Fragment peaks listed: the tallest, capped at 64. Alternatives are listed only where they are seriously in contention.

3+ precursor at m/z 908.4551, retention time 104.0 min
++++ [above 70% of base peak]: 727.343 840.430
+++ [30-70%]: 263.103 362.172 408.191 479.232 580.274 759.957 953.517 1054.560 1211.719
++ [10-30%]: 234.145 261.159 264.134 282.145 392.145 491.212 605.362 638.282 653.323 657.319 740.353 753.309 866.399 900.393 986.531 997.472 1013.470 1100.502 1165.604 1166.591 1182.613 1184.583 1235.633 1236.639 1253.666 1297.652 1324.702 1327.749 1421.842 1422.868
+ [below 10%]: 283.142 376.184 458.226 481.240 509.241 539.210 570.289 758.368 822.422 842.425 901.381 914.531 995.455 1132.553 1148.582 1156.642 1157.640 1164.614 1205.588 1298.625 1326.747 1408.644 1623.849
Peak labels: y2 234.145, int(FI) 261.159, b2 263.103, b3 362.172, int(VFE) 376.184, int(FED) 392.145, y3 408.191, y4 479.232, int(DVFE) 491.212, b4 509.241, int(PTTAAQ) 570.289, y5 580.274, b5 638.282, y6 727.343, b6 753.309, y7-18 822.422, y7 840.430, b7 900.393, y8 953.517, b8-18 995.455, b8 1013.470, y9 1054.560, b9 1100.502, y10-18 1164.614, y10-17 1165.604, y10 1182.613, y11-18 1235.633, y11-17 1236.639, y11 1253.666, y12 1324.702, y15 1623.849
Peptide: FDVFEDFISPTTAAQTLLFTAC[Propionamide]SK, 0.90
Modified residues: propionamide on C22
Backbone bonds with an ion: 19 of 23
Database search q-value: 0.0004
Protein: Importin-7 (IPO7, O95373)
Residues: 380-403
Protein's organism: Homo sapiens
Order not shown by the fragments: F1-D2, P10-T12, S23-K24

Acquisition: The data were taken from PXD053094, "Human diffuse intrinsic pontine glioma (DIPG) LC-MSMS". Sample source (organism): Homo sapiens. Whole-cell lysates of DIPG cells immunoprecipitated with anti-Flag affinity gel, eluates run on SDS-PAGE, Coomassie-stained bands excised, in-gel digested and analysed by LC-MS/MS on a Q Exactive HF; database search against human UniProt at 1% FDR. Sample details: material: anti-Flag immunoprecipitate from whole-cell lysate; extract: Flag affinity pull-down, SDS-PAGE gel bands. The peptides come from proteins digested with trypsin. The measurements used Q Exactive HF as the mass spectrometer and HCD for fragmentation.